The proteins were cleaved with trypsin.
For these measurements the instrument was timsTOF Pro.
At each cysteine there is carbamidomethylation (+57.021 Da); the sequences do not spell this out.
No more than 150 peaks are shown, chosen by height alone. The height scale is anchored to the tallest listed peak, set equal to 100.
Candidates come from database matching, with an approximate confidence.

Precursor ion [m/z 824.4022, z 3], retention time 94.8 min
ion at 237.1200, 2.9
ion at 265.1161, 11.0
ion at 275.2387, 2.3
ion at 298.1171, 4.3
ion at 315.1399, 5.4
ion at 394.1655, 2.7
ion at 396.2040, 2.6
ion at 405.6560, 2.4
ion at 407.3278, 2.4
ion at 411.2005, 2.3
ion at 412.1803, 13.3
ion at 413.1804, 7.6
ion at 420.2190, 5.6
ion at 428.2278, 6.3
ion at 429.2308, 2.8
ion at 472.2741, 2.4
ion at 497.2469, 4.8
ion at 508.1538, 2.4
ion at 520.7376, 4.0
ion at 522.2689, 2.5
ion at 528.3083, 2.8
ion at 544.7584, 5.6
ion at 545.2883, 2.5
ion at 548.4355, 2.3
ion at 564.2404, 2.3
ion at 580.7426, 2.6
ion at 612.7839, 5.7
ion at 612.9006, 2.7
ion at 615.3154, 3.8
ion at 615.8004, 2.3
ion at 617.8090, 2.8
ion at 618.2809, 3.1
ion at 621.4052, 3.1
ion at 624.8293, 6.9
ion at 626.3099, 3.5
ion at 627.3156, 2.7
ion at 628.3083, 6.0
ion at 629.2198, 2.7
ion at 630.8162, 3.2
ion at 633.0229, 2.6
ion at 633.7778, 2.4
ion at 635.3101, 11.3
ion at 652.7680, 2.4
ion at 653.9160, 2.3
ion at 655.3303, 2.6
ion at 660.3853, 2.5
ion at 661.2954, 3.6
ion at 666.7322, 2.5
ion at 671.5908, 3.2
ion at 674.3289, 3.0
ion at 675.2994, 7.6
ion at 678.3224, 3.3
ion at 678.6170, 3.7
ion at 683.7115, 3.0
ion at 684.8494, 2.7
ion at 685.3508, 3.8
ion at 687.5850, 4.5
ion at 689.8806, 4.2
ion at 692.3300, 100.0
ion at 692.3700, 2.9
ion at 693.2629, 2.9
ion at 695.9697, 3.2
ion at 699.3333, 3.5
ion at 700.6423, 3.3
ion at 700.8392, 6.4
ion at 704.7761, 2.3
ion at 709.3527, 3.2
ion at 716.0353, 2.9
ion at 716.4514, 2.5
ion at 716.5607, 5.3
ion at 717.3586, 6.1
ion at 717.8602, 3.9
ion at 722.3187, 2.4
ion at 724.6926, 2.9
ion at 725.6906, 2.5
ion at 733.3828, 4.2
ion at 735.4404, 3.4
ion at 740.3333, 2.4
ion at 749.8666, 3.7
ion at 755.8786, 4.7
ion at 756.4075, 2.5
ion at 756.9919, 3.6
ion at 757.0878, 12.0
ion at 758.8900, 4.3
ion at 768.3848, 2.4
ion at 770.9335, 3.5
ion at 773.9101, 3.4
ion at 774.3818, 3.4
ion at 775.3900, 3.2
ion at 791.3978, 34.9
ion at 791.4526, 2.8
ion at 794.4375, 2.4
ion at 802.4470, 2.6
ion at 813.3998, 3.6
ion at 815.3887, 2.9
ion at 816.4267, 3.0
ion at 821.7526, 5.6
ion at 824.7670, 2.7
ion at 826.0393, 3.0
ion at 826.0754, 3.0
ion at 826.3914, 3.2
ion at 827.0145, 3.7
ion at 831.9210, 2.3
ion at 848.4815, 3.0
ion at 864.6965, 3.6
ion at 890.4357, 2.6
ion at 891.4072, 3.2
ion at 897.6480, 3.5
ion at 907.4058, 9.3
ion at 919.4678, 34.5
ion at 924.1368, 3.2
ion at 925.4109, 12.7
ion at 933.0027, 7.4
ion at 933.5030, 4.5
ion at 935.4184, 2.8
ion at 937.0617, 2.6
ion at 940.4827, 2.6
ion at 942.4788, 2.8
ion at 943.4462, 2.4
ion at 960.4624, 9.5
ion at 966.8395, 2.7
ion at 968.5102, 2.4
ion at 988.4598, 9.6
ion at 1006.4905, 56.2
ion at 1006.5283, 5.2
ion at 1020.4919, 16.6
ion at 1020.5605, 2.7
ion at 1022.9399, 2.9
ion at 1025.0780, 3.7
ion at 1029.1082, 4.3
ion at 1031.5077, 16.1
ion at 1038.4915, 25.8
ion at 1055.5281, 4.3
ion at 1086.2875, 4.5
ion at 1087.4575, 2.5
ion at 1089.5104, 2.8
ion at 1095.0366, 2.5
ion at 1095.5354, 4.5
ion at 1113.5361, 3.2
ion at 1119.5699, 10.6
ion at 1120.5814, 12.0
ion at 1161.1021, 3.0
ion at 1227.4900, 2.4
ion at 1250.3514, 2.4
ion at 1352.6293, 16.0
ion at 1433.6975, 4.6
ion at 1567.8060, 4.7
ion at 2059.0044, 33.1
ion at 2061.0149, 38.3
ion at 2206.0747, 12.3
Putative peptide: TYFPETWIWQLSQVGNTGSTR
Est. probability: 99%
Elemental formula: C113H163N29O34 | Monoisotopic mass: 2470.1917 Da | Matched intensity: 38% | Cleavages seen: 9 of 20 | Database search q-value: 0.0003 | Protein match: Alpha-2-macroglobulin-like protein 1 (LOC113078457, A0A6P6NC42) | Position in protein: 723-743 | Order taken from the database: T1-Y2, F3-W7, W9-Q10, S12-Q13, N16-T17, G18-R21
Identified fragments: 692.3300 is y7 | 1006.4905 is y10 | 791.3978 is y8 | 1038.4915 is b8 | 1352.6293 is b10 | 925.4109 is b7 | 1120.5814 is y11 13C | 635.3101 is y6 | 265.1161 is b2 | 1119.5699 is y11 | 907.4058 is b7-H2O | 675.2994 is y7-NH3 | 428.2278 is internal-IWQ | 717.3586 is y13++ | 420.2190 is y4 | 1433.6975 is y13 | 1095.5354 is y19-NH3++ | 717.8602 is y13++ 13C | 615.3154 is y12-H2O++ | 618.2809 is y6-NH3 | 237.1200 is a2 | 429.2308 is internal-IWQ 13C | 627.3156 is internal-PETWI | 396.2040 is y8++ | 1095.0366 is y19-H2O++ | 615.8004 is y12-NH3++